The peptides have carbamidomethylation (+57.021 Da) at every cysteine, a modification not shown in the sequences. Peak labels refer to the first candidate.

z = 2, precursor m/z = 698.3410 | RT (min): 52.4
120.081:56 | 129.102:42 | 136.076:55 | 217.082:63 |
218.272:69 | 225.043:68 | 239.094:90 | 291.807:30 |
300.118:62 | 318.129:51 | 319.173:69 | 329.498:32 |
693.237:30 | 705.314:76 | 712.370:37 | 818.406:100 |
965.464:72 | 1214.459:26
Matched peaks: {"y(3) +SGR": 319.173, "y(7)": 705.314, "y(8) +I": 818.406, "y(9) +F": 965.464, "b(2) +TD": 217.082, "b(3) +T": 318.129, "b(3)-H2O": 300.118, "immonium F": 120.081}
Proposed peptide: TDTLFISSPDSGR (0.99)
Modifications: none | Molecular formula: C59H94N16O23 | Precursor error: -0.2 ppm | Share of listed intensity explained: 53% | Backbone bonds with an ion: 6 of 12 | Source protein: Uncharacterized protein (KXV57_004255, A0A8H4IEW4) | Location: 479-491 | Taxon: Aspergillus fumigatus | Measured neutral mass: 1394.667 Da

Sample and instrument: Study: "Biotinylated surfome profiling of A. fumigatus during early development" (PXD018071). The sample derives from Aspergillus fumigatus CEA10. The sample: strain: CEA10; extract: SDS buffer extract. Proteins were cut into peptides with trypsin. Instrument = Q Exactive HF.